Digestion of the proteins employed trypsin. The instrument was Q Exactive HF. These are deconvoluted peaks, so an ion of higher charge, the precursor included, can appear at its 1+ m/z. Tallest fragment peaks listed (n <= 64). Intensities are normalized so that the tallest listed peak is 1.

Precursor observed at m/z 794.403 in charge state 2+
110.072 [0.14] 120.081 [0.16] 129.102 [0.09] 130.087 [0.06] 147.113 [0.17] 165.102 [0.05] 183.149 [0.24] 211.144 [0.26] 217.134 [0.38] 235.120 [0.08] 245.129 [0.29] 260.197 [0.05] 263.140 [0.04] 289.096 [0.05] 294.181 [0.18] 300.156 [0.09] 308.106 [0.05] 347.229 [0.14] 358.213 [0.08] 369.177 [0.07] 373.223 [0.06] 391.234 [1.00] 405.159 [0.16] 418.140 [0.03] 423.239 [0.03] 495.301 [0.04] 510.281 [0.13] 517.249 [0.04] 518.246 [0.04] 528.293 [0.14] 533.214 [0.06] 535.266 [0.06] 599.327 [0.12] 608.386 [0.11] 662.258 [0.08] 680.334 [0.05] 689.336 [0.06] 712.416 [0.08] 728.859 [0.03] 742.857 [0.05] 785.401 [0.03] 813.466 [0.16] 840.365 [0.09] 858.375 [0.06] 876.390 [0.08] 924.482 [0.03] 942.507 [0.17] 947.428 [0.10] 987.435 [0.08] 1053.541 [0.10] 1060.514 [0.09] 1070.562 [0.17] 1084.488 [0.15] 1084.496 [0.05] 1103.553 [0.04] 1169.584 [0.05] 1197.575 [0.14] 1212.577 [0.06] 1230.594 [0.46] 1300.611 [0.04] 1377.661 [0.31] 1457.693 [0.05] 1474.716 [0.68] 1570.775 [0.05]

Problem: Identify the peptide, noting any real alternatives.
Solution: LPFC(cam)QETLAHPFK 0.99

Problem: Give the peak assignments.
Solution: 147.113 [y1 +K] | 294.181 [y2 +F] | 391.234 [y3 +P] | 528.293 [y4 +H] | 599.327 [y5 +A] | 712.416 [y6 +L] | 813.466 [y7 +T] | 942.507 [y8 +E] | 1070.562 [y9 +Q] | 1230.594 [y10 +C(cam)] | 1377.661 [y11 +F] | 689.336 [y11^2] | 1474.716 [y12 +P] | 211.144 [b2 +LP] | 358.213 [b3 +F] | 518.246 [b4 +C(cam)] | 876.390 [b7 +QET] | 1060.514 [b9 +LA] | 1197.575 [b10 +H] | 129.102 [y1-18] | 130.087 [y1-17] | 373.223 [y3-18] | 510.281 [y4-18] | 1053.541 [y9-17] | 1212.577 [y10-18] | 680.334 [y11-18^2] | 1457.693 [y12-17] | 728.859 [y12-18^2] | 858.375 [b7-18] | 183.149 [a2] | 1169.584 [a10] | 785.401 [parent-18^2] | 217.134 [internal-PF-28] | 235.120 [internal-HP] | 245.129 [internal-PF] | 289.096 [internal-C(cam)Q] | 308.106 [internal-FC(cam)] | 405.159 [internal-PFC(cam)] | 418.140 [internal-C(cam)QE] | 423.239 [internal-TLAH] | 533.214 [internal-PFC(cam)Q] | 662.258 [internal-PFC(cam)QE] | 110.072 [imm H] | 120.081 [imm F]